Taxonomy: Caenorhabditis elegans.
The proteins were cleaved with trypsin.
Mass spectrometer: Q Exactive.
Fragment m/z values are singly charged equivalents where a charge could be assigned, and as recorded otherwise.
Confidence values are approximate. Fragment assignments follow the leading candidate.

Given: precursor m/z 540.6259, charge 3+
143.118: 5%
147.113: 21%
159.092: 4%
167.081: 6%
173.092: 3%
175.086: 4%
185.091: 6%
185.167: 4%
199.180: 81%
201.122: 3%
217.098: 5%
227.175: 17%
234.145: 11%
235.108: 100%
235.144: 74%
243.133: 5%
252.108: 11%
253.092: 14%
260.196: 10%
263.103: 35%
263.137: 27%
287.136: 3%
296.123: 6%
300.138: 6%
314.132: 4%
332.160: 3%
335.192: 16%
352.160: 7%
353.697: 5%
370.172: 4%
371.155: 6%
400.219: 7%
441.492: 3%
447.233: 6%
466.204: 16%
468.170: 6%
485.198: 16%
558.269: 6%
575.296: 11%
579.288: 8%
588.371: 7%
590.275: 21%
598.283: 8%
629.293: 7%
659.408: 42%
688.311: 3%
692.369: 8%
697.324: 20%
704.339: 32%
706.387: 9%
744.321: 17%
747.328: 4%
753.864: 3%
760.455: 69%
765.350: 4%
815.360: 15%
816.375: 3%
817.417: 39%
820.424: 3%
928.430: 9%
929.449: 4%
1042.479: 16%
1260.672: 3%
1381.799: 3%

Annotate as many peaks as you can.
147.113	y1 +K
260.196	y2 +L
588.371	y5 +NTL
659.408	y6 +A
760.455	y7 +T
1260.672	y12
263.137	b2 +VY
747.328	b7
235.144	a2
287.136	int. TAN
296.123	int. PSE-H2O
314.132	int. PSE
371.155	int. PSEG
400.219	int. NITA
485.198	int. PSEGN
598.283	int. PSEGNI

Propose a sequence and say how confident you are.
VYPSEGNITANTLLK
Posterior probability: 99%

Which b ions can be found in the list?
b2 and b7.